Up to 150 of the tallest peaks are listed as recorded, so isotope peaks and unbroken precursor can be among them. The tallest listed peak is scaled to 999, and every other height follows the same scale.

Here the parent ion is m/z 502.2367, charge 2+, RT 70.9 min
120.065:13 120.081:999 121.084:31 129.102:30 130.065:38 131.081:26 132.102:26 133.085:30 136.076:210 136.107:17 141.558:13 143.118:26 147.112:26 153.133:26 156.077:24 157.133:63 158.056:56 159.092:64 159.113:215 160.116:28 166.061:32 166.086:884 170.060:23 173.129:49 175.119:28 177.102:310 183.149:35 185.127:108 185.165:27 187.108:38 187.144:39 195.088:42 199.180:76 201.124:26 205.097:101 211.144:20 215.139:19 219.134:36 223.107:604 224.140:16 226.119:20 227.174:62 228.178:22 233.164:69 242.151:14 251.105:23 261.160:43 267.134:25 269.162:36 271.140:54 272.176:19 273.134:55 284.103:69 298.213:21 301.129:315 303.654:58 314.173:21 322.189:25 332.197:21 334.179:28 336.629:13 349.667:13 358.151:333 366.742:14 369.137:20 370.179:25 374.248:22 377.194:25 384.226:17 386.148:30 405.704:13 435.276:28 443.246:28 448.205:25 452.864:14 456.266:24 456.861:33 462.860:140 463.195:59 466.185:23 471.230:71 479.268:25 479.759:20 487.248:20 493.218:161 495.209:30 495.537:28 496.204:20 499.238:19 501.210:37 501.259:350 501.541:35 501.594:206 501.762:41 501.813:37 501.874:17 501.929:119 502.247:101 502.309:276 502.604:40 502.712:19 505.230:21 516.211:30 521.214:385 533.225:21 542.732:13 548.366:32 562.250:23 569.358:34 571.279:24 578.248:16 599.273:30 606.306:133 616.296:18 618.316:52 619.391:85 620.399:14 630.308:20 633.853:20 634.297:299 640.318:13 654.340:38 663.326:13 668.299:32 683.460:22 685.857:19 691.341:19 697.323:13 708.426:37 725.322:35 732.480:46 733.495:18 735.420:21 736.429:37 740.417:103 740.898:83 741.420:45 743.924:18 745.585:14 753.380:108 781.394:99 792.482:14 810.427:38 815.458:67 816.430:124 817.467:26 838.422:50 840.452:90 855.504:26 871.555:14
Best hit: YHGYIFGF 99%
Monoisotopic mass: 1002.4600 Da
Precursor error: -1.1 ppm
Bonds covered: 6 of 7
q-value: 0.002
Protein's organism: Homo sapiens
Order taken from the database: Y1-H2
Peak identities: 120.08 imm. F, 121.08 imm. F iso1, 136.08 imm. Y, 166.09 y1, 195.09 internal HG, 205.10 y2-18, 223.11 y2, 233.16 internal IF-28, 261.16 internal IF, 273.13 a2, 301.13 b2, 334.18 internal GYI, 358.15 b3, 370.18 y3, 471.23 internal HGYI, 493.22 a4, 521.21 b4, 606.31 a5, 634.30 b5

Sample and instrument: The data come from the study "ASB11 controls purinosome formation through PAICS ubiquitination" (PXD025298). In terms of species, the sample is from Homo sapiens. The sample: material: kidney cells; treatment: proteasome inhibitor MG132; dose: 1 mM; time: 16 hours; medium: SILAC DMEM with 10% dialyzed fetal bovine serum; extract: K-ε-GG ubiquitin remnant peptide enrichment; method: SILAC (heavy Arg10/Lys6 vs light), Orbitrap Elite; silac mix: ASB11 overexpression (heavy) vs empty vector (light). Proteins were digested with trypsin. Fragmented by HCD.